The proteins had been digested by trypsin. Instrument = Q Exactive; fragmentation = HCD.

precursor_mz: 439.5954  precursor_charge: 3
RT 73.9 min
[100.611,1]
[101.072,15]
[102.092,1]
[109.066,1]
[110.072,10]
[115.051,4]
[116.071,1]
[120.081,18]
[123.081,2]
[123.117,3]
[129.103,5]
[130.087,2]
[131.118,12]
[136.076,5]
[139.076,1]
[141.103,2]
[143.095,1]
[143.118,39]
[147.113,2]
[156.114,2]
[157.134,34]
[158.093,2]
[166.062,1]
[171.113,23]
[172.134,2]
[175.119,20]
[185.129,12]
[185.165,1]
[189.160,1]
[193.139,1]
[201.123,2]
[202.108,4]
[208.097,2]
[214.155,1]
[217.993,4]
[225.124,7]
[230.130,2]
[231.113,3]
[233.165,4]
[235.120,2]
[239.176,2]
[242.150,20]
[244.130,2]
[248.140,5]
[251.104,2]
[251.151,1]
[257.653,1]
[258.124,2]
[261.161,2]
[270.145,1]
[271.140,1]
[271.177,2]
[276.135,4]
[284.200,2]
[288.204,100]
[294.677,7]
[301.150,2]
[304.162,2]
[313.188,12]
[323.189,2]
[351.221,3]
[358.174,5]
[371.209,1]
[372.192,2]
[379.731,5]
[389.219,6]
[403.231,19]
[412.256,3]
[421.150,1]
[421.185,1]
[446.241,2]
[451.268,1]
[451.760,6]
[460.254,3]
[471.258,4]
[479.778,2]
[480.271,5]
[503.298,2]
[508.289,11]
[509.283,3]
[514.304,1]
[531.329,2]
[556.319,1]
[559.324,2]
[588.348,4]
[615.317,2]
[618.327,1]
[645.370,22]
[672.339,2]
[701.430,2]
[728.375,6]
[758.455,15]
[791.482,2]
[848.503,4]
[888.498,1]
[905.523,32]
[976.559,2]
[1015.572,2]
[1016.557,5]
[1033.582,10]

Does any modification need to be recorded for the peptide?
Yes, the peptide carries a diglycine remnant of ubiquitin on K7.

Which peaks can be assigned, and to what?
175.12	y1 +R
288.20	y2 +I
403.23	y3 +D
645.37	y4 +K[+114.0429]
323.19	y4++
758.46	y5 +L
379.73	y5++
905.52	y6 +F
1033.58	y7 +Q
171.11	b2 +VA
284.20	b3 +I
412.26	b4 +Q
559.32	b5 +F
158.09	y1-NH3
271.18	y2-NH3
888.50	y6-NH3
1015.57	y7-H2O
1016.56	y7-NH3
508.29	y7-H2O++
143.12	a2
531.33	a5
157.13	AI-CO internal
185.13	AI internal
214.16	IQ-CO internal
233.17	FL-CO internal
242.15	IQ internal
248.14	QF-CO internal
261.16	FL internal
276.14	QF internal
313.19	AIQ internal
358.17	K[+114.0429]D internal
389.22	IQF internal
460.25	AIQF internal
471.26	LK[+114.0429]D internal
503.30	FLK[+114.0429] internal
618.33	FLK[+114.0429]D internal
101.07	immonium Q
120.08	immonium F

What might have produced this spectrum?
1. VAIQFLK[+114.0429]DIR, firm, 99%

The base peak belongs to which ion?
Ion y2 is the peak at m/z 288.204: the last 2 residues (IR), charge 1+.